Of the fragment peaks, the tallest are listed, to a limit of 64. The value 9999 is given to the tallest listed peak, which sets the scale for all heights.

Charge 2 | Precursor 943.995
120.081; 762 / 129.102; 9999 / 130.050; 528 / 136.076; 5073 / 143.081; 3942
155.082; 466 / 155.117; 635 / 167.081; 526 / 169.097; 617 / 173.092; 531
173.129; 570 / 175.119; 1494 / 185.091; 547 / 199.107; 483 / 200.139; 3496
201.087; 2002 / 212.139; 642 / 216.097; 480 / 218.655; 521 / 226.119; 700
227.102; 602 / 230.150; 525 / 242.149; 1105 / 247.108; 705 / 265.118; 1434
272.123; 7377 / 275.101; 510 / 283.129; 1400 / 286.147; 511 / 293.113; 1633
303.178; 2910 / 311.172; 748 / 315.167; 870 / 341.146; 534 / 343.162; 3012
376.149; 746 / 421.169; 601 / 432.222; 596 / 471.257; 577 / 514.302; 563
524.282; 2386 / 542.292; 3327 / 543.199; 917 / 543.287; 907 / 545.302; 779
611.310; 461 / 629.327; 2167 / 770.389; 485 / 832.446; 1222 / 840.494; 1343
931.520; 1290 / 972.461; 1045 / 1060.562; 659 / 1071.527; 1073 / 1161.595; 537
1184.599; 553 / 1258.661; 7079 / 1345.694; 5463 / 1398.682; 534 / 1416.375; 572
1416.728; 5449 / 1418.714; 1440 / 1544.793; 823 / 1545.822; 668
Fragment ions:
- y1, 175.119
- y2, 303.178
- y3, 432.222
- y4, 545.302
- y7, 832.446
- y8, 931.520
- y9, 1060.562
- y10, 1161.595
- y11, 1258.661
- y12, 1345.694
- y13, 1416.728
- b2, 143.081
- b3, 272.123
- b4, 343.162
- b5, 471.257
- b6, 542.292
- b7, 629.327
- y2-NH3, 286.147
- b6-H2O, 524.282
- b7-H2O, 611.310
- a4, 315.167
- int. SP-H2O, 167.081
- int. AE-CO, 173.092
- int. SP, 185.091
- int. PT, 199.107
- int. AK, 200.139
- int. AE, 201.087
First choice: AAEAKASPTEVSSILEQR
Match probability: 99%
Formula: C79H135N23O30
Backbone bonds with an ion: 14 of 17
Cleavage: one end was not made by the enzyme

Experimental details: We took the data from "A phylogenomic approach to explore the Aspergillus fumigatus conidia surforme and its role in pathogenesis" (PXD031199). Experimental condition: material: conidial surface peptides (trypsin shaving); medium: potato dextrose agar. The digestion used trypsin. The instrument in this experiment was Q Exactive HF.